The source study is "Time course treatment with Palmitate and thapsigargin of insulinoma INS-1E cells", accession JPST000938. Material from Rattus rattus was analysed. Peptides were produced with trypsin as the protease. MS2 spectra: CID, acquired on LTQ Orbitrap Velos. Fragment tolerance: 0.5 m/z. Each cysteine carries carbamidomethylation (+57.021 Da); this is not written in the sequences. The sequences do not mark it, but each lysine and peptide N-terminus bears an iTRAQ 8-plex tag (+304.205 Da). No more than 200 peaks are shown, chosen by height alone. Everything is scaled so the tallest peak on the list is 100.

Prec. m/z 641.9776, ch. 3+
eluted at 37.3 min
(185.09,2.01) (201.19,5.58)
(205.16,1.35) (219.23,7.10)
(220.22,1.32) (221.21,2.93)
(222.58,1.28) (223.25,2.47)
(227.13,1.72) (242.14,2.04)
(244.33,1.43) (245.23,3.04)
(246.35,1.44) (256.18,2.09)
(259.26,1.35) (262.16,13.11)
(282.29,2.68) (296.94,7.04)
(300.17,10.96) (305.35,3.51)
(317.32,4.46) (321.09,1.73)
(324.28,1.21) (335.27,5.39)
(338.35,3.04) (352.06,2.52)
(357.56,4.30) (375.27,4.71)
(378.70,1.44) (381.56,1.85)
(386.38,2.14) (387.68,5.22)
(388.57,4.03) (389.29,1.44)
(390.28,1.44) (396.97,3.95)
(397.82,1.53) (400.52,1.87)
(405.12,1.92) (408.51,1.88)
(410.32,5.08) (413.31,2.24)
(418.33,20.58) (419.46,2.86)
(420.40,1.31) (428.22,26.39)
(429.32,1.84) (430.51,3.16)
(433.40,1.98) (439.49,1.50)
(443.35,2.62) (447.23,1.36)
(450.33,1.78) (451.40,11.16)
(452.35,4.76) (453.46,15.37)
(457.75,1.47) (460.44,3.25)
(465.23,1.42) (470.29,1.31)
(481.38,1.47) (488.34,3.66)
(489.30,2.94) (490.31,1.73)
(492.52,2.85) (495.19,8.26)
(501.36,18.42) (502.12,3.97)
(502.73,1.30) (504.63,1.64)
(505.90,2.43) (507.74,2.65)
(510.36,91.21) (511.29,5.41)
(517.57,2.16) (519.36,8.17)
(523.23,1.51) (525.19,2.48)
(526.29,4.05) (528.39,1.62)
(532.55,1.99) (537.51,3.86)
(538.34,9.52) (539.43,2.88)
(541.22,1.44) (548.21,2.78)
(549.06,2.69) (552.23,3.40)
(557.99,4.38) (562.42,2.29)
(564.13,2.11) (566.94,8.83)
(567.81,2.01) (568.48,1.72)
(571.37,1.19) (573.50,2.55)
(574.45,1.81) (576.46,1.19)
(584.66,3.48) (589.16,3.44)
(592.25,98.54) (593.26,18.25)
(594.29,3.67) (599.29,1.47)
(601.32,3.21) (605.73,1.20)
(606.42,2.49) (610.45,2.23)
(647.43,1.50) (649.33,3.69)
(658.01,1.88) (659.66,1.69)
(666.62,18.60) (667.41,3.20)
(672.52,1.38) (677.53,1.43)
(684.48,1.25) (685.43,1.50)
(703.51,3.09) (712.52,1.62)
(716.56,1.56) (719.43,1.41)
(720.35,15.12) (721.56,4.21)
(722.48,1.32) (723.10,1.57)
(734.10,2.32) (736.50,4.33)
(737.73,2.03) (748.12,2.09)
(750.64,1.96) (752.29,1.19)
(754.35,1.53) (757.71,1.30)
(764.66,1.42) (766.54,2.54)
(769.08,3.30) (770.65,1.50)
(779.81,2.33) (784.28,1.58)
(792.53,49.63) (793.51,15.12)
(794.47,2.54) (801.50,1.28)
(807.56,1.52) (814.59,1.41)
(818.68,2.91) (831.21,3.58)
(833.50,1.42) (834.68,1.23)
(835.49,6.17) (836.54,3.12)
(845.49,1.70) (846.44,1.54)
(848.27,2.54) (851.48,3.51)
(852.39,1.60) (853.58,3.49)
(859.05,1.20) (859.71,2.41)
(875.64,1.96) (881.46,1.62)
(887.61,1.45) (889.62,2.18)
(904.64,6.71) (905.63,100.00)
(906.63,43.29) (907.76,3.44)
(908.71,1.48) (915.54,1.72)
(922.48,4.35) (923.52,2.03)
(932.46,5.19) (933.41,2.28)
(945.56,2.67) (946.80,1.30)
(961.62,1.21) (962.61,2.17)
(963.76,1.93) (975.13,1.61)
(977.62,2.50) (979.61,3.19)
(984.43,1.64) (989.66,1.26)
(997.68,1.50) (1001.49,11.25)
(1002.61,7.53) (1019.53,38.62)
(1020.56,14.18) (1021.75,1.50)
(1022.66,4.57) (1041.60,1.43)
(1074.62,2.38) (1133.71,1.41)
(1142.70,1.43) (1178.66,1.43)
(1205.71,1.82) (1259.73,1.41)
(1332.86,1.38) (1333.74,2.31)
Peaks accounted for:
ion	m/z
y2 +CR	335.27
y3 +C	495.19
y4 +P	592.25
y5 +Q	720.35
y7 +SD	922.48
y8 +P	1019.53
y8++	510.36
y9++ +I	566.94
b1 +L	418.33
b2 +T	519.36
b5 +GTD	792.53
b6 +I	905.63
y8-H2O	1001.49
b6++ or y7-NH3++	453.46
b2-H2O or y8-H2O++	501.36
b10++ or y11-NH3++	666.62
b1 isotope	419.46
y4 isotope	593.26
b5 isotope	793.51
b6 isotope	906.63
y7 isotope	923.52
y8 isotope	1020.56
Best hit: LTGTDIPSDQPCCR
Certainty: 0.99
Modified residues: only the fixed ones; Calculated mass: 1922.9133 Da; Intensity explained: 55%